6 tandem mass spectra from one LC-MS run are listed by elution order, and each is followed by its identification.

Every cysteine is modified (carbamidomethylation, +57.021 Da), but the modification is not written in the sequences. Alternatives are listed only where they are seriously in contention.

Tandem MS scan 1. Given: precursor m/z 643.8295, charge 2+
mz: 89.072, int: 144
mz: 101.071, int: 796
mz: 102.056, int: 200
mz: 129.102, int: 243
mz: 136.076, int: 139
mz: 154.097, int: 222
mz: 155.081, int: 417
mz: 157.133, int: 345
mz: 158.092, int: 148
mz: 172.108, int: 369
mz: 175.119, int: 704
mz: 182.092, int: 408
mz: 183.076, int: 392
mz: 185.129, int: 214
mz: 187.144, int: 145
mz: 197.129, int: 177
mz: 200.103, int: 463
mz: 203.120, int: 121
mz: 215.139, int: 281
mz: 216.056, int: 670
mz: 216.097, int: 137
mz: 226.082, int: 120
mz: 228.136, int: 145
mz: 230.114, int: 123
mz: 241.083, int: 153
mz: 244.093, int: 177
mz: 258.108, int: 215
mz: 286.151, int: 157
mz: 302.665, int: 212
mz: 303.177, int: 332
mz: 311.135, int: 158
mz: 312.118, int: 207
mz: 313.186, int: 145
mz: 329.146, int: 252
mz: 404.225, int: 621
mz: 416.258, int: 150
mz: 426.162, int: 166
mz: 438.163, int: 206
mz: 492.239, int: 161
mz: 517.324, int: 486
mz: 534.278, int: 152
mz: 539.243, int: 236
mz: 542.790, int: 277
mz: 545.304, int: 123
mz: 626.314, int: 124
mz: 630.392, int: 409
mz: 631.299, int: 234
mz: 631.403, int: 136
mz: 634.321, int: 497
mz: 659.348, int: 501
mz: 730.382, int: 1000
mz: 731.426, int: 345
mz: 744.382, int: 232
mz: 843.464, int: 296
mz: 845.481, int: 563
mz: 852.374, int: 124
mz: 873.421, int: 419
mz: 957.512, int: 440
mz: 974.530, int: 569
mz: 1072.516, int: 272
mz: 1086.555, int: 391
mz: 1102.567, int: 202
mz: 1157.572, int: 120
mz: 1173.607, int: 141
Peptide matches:
#1 ITAQEINPNMR 90%
Matched intensity: 20%
Bond coverage: 5 of 10
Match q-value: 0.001
Source protein: alanine transaminase (EmuJ_000475400, A0A068Y5S3)
Peaks accounted for:
mz: 89.072, int: 144 "unassigned"
mz: 101.071, int: 796 "Q immonium"
mz: 102.056, int: 200 "E immonium"
mz: 129.102, int: 243 "unassigned"
mz: 136.076, int: 139 "unassigned"
mz: 154.097, int: 222 "unassigned"
mz: 155.081, int: 417 "unassigned"
mz: 157.133, int: 345 "unassigned"
mz: 158.092, int: 148 "y1-NH3"
mz: 172.108, int: 369 "unassigned"
mz: 175.119, int: 704 "y1"
mz: 182.092, int: 408 "unassigned"
mz: 183.076, int: 392 "unassigned"
mz: 185.129, int: 214 "unassigned"
mz: 187.144, int: 145 "a2"
mz: 197.129, int: 177 "b2-H2O"
mz: 200.103, int: 463 "unassigned"
mz: 203.120, int: 121 "unassigned"
mz: 215.139, int: 281 "b2"
mz: 216.056, int: 670 "unassigned"
mz: 216.097, int: 137 "unassigned"
mz: 226.082, int: 120 "unassigned"
mz: 228.136, int: 145 "unassigned"
mz: 230.114, int: 123 "unassigned"
mz: 241.083, int: 153 "unassigned"
mz: 244.093, int: 177 "unassigned"
mz: 258.108, int: 215 "unassigned"
mz: 286.151, int: 157 "unassigned"
mz: 302.665, int: 212 "unassigned"
mz: 303.177, int: 332 "unassigned"
mz: 311.135, int: 158 "unassigned"
mz: 312.118, int: 207 "unassigned"
mz: 313.186, int: 145 "unassigned"
mz: 329.146, int: 252 "unassigned"
mz: 404.225, int: 621 "unassigned"
mz: 416.258, int: 150 "unassigned"
mz: 426.162, int: 166 "unassigned"
mz: 438.163, int: 206 "unassigned"
mz: 492.239, int: 161 "y8-H2O²⁺"
mz: 517.324, int: 486 "unassigned"
mz: 534.278, int: 152 "unassigned"
mz: 539.243, int: 236 "unassigned"
mz: 542.790, int: 277 "unassigned"
mz: 545.304, int: 123 "unassigned"
mz: 626.314, int: 124 "unassigned"
mz: 630.392, int: 409 "unassigned"
mz: 631.299, int: 234 "y5"
mz: 631.403, int: 136 "unassigned"
mz: 634.321, int: 497 "unassigned"
mz: 659.348, int: 501 "unassigned"
mz: 730.382, int: 1000 "unassigned"
mz: 731.426, int: 345 "unassigned"
mz: 744.382, int: 232 "y6"
mz: 843.464, int: 296 "unassigned"
mz: 845.481, int: 563 "unassigned"
mz: 852.374, int: 124 "unassigned"
mz: 873.421, int: 419 "y7"
mz: 957.512, int: 440 "unassigned"
mz: 974.530, int: 569 "unassigned"
mz: 1072.516, int: 272 "y9"
mz: 1086.555, int: 391 "unassigned"
mz: 1102.567, int: 202 "unassigned"
mz: 1157.572, int: 120 "unassigned"
mz: 1173.607, int: 141 "unassigned"
Probable co-eluting peptide: QAENLANELQR [z=2] - b2 200.10, y2 303.18, b3 329.15, y4 545.30, y5 659.35, y6 730.38, y7 843.46, y8 957.51, y9 1086.56

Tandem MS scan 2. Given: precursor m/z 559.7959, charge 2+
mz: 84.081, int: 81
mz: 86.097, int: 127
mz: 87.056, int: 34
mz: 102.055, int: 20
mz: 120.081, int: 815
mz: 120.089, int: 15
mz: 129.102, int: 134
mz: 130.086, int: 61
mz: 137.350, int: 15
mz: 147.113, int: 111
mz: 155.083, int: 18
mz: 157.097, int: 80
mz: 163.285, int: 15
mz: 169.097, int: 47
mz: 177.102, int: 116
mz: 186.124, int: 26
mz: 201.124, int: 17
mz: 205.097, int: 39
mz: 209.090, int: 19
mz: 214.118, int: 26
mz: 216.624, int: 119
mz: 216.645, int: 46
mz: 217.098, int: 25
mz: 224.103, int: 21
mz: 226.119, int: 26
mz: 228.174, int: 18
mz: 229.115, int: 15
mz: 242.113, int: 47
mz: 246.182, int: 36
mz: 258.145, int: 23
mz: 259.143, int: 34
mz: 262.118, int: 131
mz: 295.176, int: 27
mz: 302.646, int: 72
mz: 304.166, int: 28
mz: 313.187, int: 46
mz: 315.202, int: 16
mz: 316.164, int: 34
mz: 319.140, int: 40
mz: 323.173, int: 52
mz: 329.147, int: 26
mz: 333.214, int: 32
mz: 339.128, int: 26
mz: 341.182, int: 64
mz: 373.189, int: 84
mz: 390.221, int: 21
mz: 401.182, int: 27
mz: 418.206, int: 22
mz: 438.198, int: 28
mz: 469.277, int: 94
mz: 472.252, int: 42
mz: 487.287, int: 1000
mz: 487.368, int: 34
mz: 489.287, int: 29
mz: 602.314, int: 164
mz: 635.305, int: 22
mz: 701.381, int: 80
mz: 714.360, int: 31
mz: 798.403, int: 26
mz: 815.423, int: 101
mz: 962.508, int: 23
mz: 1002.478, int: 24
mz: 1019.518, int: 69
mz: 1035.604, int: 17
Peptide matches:
#1 VGFNVDPGSVK 99%
Matched intensity: 76%
Bond coverage: 9 of 10
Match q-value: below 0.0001
Source protein: Calpain A (EmuJ_000911200, A0A068Y9K5)
Peaks accounted for:
mz: 84.081, int: 81 "K-NH3 immonium"
mz: 86.097, int: 127 "unassigned"
mz: 87.056, int: 34 "N immonium"
mz: 102.055, int: 20 "unassigned"
mz: 120.081, int: 815 "F immonium"
mz: 120.089, int: 15 "unassigned"
mz: 129.102, int: 134 "a2"
mz: 130.086, int: 61 "y1-NH3"
mz: 137.350, int: 15 "unassigned"
mz: 147.113, int: 111 "y1"
mz: 155.083, int: 18 "PG internal"
mz: 157.097, int: 80 "b2"
mz: 163.285, int: 15 "unassigned"
mz: 169.097, int: 47 "unassigned"
mz: 177.102, int: 116 "GF-CO internal"
mz: 186.124, int: 26 "NV-CO internal"
mz: 201.124, int: 17 "unassigned"
mz: 205.097, int: 39 "GF internal"
mz: 209.090, int: 19 "unassigned"
mz: 214.118, int: 26 "NV internal"
mz: 216.624, int: 119 "unassigned"
mz: 216.645, int: 46 "unassigned"
mz: 217.098, int: 25 "unassigned"
mz: 224.103, int: 21 "PGS-H2O internal"
mz: 226.119, int: 26 "unassigned"
mz: 228.174, int: 18 "unassigned"
mz: 229.115, int: 15 "unassigned"
mz: 242.113, int: 47 "PGS internal"
mz: 246.182, int: 36 "y2"
mz: 258.145, int: 23 "unassigned"
mz: 259.143, int: 34 "unassigned"
mz: 262.118, int: 131 "FN internal"
mz: 295.176, int: 27 "unassigned"
mz: 302.646, int: 72 "unassigned"
mz: 304.166, int: 28 "b3"
mz: 313.187, int: 46 "unassigned"
mz: 315.202, int: 16 "y3-H2O"
mz: 316.164, int: 34 "unassigned"
mz: 319.140, int: 40 "GFN internal"
mz: 323.173, int: 52 "unassigned"
mz: 329.147, int: 26 "NVD internal"
mz: 333.214, int: 32 "y3"
mz: 339.128, int: 26 "unassigned"
mz: 341.182, int: 64 "PGSV internal"
mz: 373.189, int: 84 "unassigned"
mz: 390.221, int: 21 "unassigned"
mz: 401.182, int: 27 "b4-NH3"
mz: 418.206, int: 22 "b4"
mz: 438.198, int: 28 "unassigned"
mz: 469.277, int: 94 "y5-H2O"
mz: 472.252, int: 42 "unassigned"
mz: 487.287, int: 1000 "y5"
mz: 487.368, int: 34 "unassigned"
mz: 489.287, int: 29 "unassigned"
mz: 602.314, int: 164 "y6"
mz: 635.305, int: 22 "unassigned"
mz: 701.381, int: 80 "y7"
mz: 714.360, int: 31 "unassigned"
mz: 798.403, int: 26 "y8-NH3"
mz: 815.423, int: 101 "y8"
mz: 962.508, int: 23 "y9"
mz: 1002.478, int: 24 "y10-NH3"
mz: 1019.518, int: 69 "y10"
mz: 1035.604, int: 17 "unassigned"

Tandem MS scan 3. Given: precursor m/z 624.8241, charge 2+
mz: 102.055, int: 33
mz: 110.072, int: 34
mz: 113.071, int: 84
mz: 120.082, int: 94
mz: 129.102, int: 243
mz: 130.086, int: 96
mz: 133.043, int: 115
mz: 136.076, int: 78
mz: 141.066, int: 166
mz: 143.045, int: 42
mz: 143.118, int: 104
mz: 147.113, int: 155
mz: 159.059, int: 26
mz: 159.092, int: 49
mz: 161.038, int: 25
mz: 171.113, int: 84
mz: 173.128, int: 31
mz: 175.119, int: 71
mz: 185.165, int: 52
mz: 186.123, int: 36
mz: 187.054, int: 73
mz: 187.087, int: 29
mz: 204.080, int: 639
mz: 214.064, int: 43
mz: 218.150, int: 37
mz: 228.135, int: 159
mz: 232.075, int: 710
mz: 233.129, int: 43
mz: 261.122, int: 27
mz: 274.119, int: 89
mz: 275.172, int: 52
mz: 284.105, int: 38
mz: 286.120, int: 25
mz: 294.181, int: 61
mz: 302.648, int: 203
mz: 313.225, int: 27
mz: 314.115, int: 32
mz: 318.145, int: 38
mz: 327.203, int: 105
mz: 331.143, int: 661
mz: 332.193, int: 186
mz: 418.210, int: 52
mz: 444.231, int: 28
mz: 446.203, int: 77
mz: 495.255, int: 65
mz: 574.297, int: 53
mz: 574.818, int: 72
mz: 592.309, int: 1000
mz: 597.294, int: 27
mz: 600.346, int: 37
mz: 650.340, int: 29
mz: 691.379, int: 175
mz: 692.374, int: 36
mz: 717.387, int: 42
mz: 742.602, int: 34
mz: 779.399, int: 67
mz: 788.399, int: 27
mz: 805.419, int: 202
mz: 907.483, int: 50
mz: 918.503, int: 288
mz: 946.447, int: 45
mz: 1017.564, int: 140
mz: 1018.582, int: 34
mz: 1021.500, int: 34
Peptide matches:
#1 CAVLNVPYGGAK 99%
Matched intensity: 74%
Bond coverage: 10 of 11
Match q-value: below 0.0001
Source protein: Glutamate dehydrogenase (A0A068Y8H1)
Peaks accounted for:
mz: 102.055, int: 33 "unassigned"
mz: 110.072, int: 34 "unassigned"
mz: 113.071, int: 84 "unassigned"
mz: 120.082, int: 94 "unassigned"
mz: 129.102, int: 243 "y1-H2O"
mz: 130.086, int: 96 "y1-NH3"
mz: 133.043, int: 115 "a1"
mz: 136.076, int: 78 "Y immonium"
mz: 141.066, int: 166 "unassigned"
mz: 143.045, int: 42 "unassigned"
mz: 143.118, int: 104 "AV-CO internal"
mz: 147.113, int: 155 "y1"
mz: 159.059, int: 26 "unassigned"
mz: 159.092, int: 49 "unassigned"
mz: 161.038, int: 25 "unassigned"
mz: 171.113, int: 84 "AV internal"
mz: 173.128, int: 31 "unassigned"
mz: 175.119, int: 71 "unassigned"
mz: 185.165, int: 52 "unassigned"
mz: 186.123, int: 36 "unassigned"
mz: 187.054, int: 73 "unassigned"
mz: 187.087, int: 29 "unassigned"
mz: 204.080, int: 639 "a2"
mz: 214.064, int: 43 "b2-H2O"
mz: 218.150, int: 37 "y2"
mz: 228.135, int: 159 "LN internal"
mz: 232.075, int: 710 "b2"
mz: 233.129, int: 43 "PY-CO internal"
mz: 261.122, int: 27 "PY internal"
mz: 274.119, int: 89 "unassigned"
mz: 275.172, int: 52 "y3"
mz: 284.105, int: 38 "unassigned"
mz: 286.120, int: 25 "unassigned"
mz: 294.181, int: 61 "unassigned"
mz: 302.648, int: 203 "unassigned"
mz: 313.225, int: 27 "unassigned"
mz: 314.115, int: 32 "unassigned"
mz: 318.145, int: 38 "PYG internal"
mz: 327.203, int: 105 "VLN internal"
mz: 331.143, int: 661 "b3"
mz: 332.193, int: 186 "y4"
mz: 418.210, int: 52 "unassigned"
mz: 444.231, int: 28 "b4"
mz: 446.203, int: 77 "PYGGA internal"
mz: 495.255, int: 65 "y5"
mz: 574.297, int: 53 "unassigned"
mz: 574.818, int: 72 "unassigned"
mz: 592.309, int: 1000 "y6"
mz: 597.294, int: 27 "unassigned"
mz: 600.346, int: 37 "unassigned"
mz: 650.340, int: 29 "unassigned"
mz: 691.379, int: 175 "y7"
mz: 692.374, int: 36 "unassigned"
mz: 717.387, int: 42 "unassigned"
mz: 742.602, int: 34 "unassigned"
mz: 779.399, int: 67 "unassigned"
mz: 788.399, int: 27 "y8-NH3"
mz: 805.419, int: 202 "y8"
mz: 907.483, int: 50 "unassigned"
mz: 918.503, int: 288 "y9"
mz: 946.447, int: 45 "unassigned"
mz: 1017.564, int: 140 "y10"
mz: 1018.582, int: 34 "unassigned"
mz: 1021.500, int: 34 "unassigned"

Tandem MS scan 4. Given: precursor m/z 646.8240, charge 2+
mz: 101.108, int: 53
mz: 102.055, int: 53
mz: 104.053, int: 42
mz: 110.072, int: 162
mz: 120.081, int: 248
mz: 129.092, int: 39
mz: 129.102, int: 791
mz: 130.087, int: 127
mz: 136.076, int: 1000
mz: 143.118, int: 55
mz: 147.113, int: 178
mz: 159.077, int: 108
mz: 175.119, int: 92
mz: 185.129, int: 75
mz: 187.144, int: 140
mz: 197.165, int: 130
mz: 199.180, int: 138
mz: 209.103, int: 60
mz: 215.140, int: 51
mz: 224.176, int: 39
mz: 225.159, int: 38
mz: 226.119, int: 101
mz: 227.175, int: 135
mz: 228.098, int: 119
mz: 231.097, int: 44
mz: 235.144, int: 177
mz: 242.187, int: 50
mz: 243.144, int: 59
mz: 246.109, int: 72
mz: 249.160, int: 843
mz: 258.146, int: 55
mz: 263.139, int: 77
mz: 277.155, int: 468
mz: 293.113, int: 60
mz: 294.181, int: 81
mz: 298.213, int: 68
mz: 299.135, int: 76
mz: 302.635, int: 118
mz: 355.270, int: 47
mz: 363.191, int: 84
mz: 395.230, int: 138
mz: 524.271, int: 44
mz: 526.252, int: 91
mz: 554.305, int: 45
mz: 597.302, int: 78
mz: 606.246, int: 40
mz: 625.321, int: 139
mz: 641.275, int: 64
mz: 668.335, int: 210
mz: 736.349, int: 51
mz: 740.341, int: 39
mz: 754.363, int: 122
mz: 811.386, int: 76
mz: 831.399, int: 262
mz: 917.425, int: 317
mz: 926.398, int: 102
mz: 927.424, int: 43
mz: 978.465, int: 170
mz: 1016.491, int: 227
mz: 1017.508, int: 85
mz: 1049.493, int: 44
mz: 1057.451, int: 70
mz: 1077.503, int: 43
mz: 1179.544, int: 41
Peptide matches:
#1 IYVYETETFK 99%
Matched intensity: 61%
Bond coverage: 8 of 9
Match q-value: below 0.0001
Source protein: Eukaryotic translation initiation factor 3 subunit B (EmuJ_000445000, A0A068Y295)
Peaks accounted for:
mz: 101.108, int: 53 "K immonium"
mz: 102.055, int: 53 "E immonium"
mz: 104.053, int: 42 "unassigned"
mz: 110.072, int: 162 "unassigned"
mz: 120.081, int: 248 "F immonium"
mz: 129.092, int: 39 "unassigned"
mz: 129.102, int: 791 "y1-H2O"
mz: 130.087, int: 127 "y1-NH3"
mz: 136.076, int: 1000 "Y immonium"
mz: 143.118, int: 55 "unassigned"
mz: 147.113, int: 178 "y1"
mz: 159.077, int: 108 "unassigned"
mz: 175.119, int: 92 "unassigned"
mz: 185.129, int: 75 "unassigned"
mz: 187.144, int: 140 "unassigned"
mz: 197.165, int: 130 "unassigned"
mz: 199.180, int: 138 "unassigned"
mz: 209.103, int: 60 "unassigned"
mz: 215.140, int: 51 "unassigned"
mz: 224.176, int: 39 "unassigned"
mz: 225.159, int: 38 "unassigned"
mz: 226.119, int: 101 "unassigned"
mz: 227.175, int: 135 "unassigned"
mz: 228.098, int: 119 "unassigned"
mz: 231.097, int: 44 "ET internal"
mz: 235.144, int: 177 "YV-CO internal"
mz: 242.187, int: 50 "unassigned"
mz: 243.144, int: 59 "unassigned"
mz: 246.109, int: 72 "unassigned"
mz: 249.160, int: 843 "a2"
mz: 258.146, int: 55 "unassigned"
mz: 263.139, int: 77 "YV internal"
mz: 277.155, int: 468 "b2"
mz: 293.113, int: 60 "YE internal"
mz: 294.181, int: 81 "y2"
mz: 298.213, int: 68 "unassigned"
mz: 299.135, int: 76 "unassigned"
mz: 302.635, int: 118 "unassigned"
mz: 355.270, int: 47 "unassigned"
mz: 363.191, int: 84 "unassigned"
mz: 395.230, int: 138 "y3"
mz: 524.271, int: 44 "y4"
mz: 526.252, int: 91 "unassigned"
mz: 554.305, int: 45 "unassigned"
mz: 597.302, int: 78 "unassigned"
mz: 606.246, int: 40 "unassigned"
mz: 625.321, int: 139 "y5"
mz: 641.275, int: 64 "unassigned"
mz: 668.335, int: 210 "b5"
mz: 736.349, int: 51 "y6-H2O"
mz: 740.341, int: 39 "unassigned"
mz: 754.363, int: 122 "y6"
mz: 811.386, int: 76 "unassigned"
mz: 831.399, int: 262 "unassigned"
mz: 917.425, int: 317 "y7"
mz: 926.398, int: 102 "unassigned"
mz: 927.424, int: 43 "unassigned"
mz: 978.465, int: 170 "unassigned"
mz: 1016.491, int: 227 "y8"
mz: 1017.508, int: 85 "unassigned"
mz: 1049.493, int: 44 "unassigned"
mz: 1057.451, int: 70 "unassigned"
mz: 1077.503, int: 43 "unassigned"
mz: 1179.544, int: 41 "unassigned"

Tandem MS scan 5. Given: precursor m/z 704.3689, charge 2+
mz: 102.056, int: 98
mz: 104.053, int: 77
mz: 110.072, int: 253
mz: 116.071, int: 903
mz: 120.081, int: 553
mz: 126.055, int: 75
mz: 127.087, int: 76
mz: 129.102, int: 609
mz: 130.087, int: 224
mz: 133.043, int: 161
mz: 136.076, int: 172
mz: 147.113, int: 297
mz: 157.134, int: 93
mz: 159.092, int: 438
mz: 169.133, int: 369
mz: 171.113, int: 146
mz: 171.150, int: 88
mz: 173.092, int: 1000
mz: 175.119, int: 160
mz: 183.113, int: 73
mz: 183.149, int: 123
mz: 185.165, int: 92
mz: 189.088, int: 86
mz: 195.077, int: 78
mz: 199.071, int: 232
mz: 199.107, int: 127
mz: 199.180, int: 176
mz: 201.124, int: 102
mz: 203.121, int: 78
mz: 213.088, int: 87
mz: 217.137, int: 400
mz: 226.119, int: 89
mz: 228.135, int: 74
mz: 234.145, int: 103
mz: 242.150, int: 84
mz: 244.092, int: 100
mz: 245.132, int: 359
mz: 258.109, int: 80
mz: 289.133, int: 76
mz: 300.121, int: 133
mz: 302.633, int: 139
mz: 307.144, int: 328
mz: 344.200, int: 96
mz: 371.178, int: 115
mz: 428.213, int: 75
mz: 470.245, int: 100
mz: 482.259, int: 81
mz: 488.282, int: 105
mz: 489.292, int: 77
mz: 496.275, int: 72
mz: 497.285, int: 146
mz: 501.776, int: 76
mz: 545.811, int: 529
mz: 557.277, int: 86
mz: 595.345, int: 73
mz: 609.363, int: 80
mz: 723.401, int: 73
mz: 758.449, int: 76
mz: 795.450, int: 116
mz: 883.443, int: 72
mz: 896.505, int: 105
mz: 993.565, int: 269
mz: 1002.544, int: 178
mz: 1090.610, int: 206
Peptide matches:
#1 DTTPPTSIITFSK 99%
Matched intensity: 34%
Bond coverage: 8 of 12
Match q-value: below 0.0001
Source protein: Nuclear pore complex protein nup50 (EmuJ_000900500, A0A068YA04)
Peaks accounted for:
mz: 102.056, int: 98 "unassigned"
mz: 104.053, int: 77 "unassigned"
mz: 110.072, int: 253 "unassigned"
mz: 116.071, int: 903 "unassigned"
mz: 120.081, int: 553 "F immonium"
mz: 126.055, int: 75 "unassigned"
mz: 127.087, int: 76 "unassigned"
mz: 129.102, int: 609 "y1-H2O"
mz: 130.087, int: 224 "y1-NH3"
mz: 133.043, int: 161 "unassigned"
mz: 136.076, int: 172 "unassigned"
mz: 147.113, int: 297 "y1"
mz: 157.134, int: 93 "unassigned"
mz: 159.092, int: 438 "unassigned"
mz: 169.133, int: 369 "unassigned"
mz: 171.113, int: 146 "unassigned"
mz: 171.150, int: 88 "unassigned"
mz: 173.092, int: 1000 "unassigned"
mz: 175.119, int: 160 "unassigned"
mz: 183.113, int: 73 "unassigned"
mz: 183.149, int: 123 "unassigned"
mz: 185.165, int: 92 "unassigned"
mz: 189.088, int: 86 "a2"
mz: 195.077, int: 78 "unassigned"
mz: 199.071, int: 232 "b2-H2O"
mz: 199.107, int: 127 "unassigned"
mz: 199.180, int: 176 "unassigned"
mz: 201.124, int: 102 "unassigned"
mz: 203.121, int: 78 "unassigned"
mz: 213.088, int: 87 "unassigned"
mz: 217.137, int: 400 "unassigned"
mz: 226.119, int: 89 "unassigned"
mz: 228.135, int: 74 "unassigned"
mz: 234.145, int: 103 "y2"
mz: 242.150, int: 84 "unassigned"
mz: 244.092, int: 100 "unassigned"
mz: 245.132, int: 359 "unassigned"
mz: 258.109, int: 80 "unassigned"
mz: 289.133, int: 76 "unassigned"
mz: 300.121, int: 133 "b3-H2O"
mz: 302.633, int: 139 "unassigned"
mz: 307.144, int: 328 "unassigned"
mz: 344.200, int: 96 "unassigned"
mz: 371.178, int: 115 "unassigned"
mz: 428.213, int: 75 "unassigned"
mz: 470.245, int: 100 "unassigned"
mz: 482.259, int: 81 "y4"
mz: 488.282, int: 105 "y9-H2O²⁺"
mz: 489.292, int: 77 "unassigned"
mz: 496.275, int: 72 "PPTSI internal"
mz: 497.285, int: 146 "y9²⁺"
mz: 501.776, int: 76 "unassigned"
mz: 545.811, int: 529 "y10²⁺"
mz: 557.277, int: 86 "unassigned"
mz: 595.345, int: 73 "y5"
mz: 609.363, int: 80 "PPTSII internal"
mz: 723.401, int: 73 "unassigned"
mz: 758.449, int: 76 "unassigned"
mz: 795.450, int: 116 "y7"
mz: 883.443, int: 72 "unassigned"
mz: 896.505, int: 105 "y8"
mz: 993.565, int: 269 "y9"
mz: 1002.544, int: 178 "unassigned"
mz: 1090.610, int: 206 "y10"

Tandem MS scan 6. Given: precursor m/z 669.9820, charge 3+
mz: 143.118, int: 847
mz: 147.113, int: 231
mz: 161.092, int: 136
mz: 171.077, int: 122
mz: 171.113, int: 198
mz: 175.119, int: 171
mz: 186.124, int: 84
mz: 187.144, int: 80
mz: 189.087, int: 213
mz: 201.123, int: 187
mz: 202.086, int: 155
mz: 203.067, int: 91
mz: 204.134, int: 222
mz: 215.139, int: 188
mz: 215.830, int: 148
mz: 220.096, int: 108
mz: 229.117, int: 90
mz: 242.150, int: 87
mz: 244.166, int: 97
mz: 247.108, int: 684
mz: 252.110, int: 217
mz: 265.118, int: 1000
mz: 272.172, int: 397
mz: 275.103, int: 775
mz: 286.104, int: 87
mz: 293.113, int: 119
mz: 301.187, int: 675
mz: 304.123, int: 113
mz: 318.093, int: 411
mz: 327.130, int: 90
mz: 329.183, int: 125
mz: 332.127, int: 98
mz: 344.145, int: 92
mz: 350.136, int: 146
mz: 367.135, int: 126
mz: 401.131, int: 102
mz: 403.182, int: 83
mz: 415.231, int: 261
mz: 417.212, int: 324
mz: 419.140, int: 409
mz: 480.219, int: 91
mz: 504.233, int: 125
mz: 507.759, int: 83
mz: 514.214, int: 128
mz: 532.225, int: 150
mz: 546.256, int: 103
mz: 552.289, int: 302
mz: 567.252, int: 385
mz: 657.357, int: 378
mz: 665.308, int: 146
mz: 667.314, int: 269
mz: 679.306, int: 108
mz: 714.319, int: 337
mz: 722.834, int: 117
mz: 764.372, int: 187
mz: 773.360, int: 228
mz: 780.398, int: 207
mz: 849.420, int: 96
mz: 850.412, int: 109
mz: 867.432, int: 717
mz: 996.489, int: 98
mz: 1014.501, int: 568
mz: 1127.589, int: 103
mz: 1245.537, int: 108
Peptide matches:
#1 EYGITSDDLFSLDHNPGK 99%
Matched intensity: 70%
Bond coverage: 14 of 17
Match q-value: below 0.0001
Source protein: thioredoxin-disulfide reductase (NADPH) (EmuJ_000222300, A0A087W1F1)
Peaks accounted for:
mz: 143.118, int: 847 "GI-CO internal"
mz: 147.113, int: 231 "y1"
mz: 161.092, int: 136 "TS-CO internal"
mz: 171.077, int: 122 "TS-H2O internal"
mz: 171.113, int: 198 "GI internal"
mz: 175.119, int: 171 "unassigned"
mz: 186.124, int: 84 "y2-H2O"
mz: 187.144, int: 80 "IT-CO internal"
mz: 189.087, int: 213 "TS internal"
mz: 201.123, int: 187 "SL internal"
mz: 202.086, int: 155 "unassigned"
mz: 203.067, int: 91 "SD internal"
mz: 204.134, int: 222 "y2"
mz: 215.139, int: 188 "IT internal"
mz: 215.830, int: 148 "unassigned"
mz: 220.096, int: 108 "unassigned"
mz: 229.117, int: 90 "DL internal"
mz: 242.150, int: 87 "unassigned"
mz: 244.166, int: 97 "unassigned"
mz: 247.108, int: 684 "unassigned"
mz: 252.110, int: 217 "HN internal"
mz: 265.118, int: 1000 "a2"
mz: 272.172, int: 397 "unassigned"
mz: 275.103, int: 775 "b2-H2O"
mz: 286.104, int: 87 "unassigned"
mz: 293.113, int: 119 "b2"
mz: 301.187, int: 675 "y3"
mz: 304.123, int: 113 "unassigned"
mz: 318.093, int: 411 "SDD internal"
mz: 327.130, int: 90 "unassigned"
mz: 329.183, int: 125 "unassigned"
mz: 332.127, int: 98 "b3-H2O"
mz: 344.145, int: 92 "DDL internal"
mz: 350.136, int: 146 "b3"
mz: 367.135, int: 126 "DHN internal"
mz: 401.131, int: 102 "unassigned"
mz: 403.182, int: 83 "unassigned"
mz: 415.231, int: 261 "y4"
mz: 417.212, int: 324 "unassigned"
mz: 419.140, int: 409 "TSDD internal"
mz: 480.219, int: 91 "LDHN internal"
mz: 504.233, int: 125 "unassigned"
mz: 507.759, int: 83 "y9²⁺"
mz: 514.214, int: 128 "unassigned"
mz: 532.225, int: 150 "unassigned"
mz: 546.256, int: 103 "b5-H2O"
mz: 552.289, int: 302 "y5"
mz: 567.252, int: 385 "unassigned"
mz: 657.357, int: 378 "unassigned"
mz: 665.308, int: 146 "unassigned"
mz: 667.314, int: 269 "y6"
mz: 679.306, int: 108 "unassigned"
mz: 714.319, int: 337 "y13-NH3²⁺"
mz: 722.834, int: 117 "y13²⁺"
mz: 764.372, int: 187 "unassigned"
mz: 773.360, int: 228 "y14²⁺"
mz: 780.398, int: 207 "y7"
mz: 849.420, int: 96 "y8-H2O"
mz: 850.412, int: 109 "y8-NH3"
mz: 867.432, int: 717 "y8"
mz: 996.489, int: 98 "y9-H2O"
mz: 1014.501, int: 568 "y9"
mz: 1127.589, int: 103 "y10"
mz: 1245.537, int: 108 "unassigned"

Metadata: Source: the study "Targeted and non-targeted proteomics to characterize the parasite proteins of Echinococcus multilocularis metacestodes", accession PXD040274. Biological source: Echinococcus multilocularis. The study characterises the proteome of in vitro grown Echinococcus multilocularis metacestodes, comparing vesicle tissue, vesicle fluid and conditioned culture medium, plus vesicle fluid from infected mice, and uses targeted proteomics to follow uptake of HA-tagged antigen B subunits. Sample details: material: metacestode vesicle tissue; method: nanoLC C18, Q Exactive, data-dependent label-free. enzyme=trypsin. Precursor fragmentation: HCD.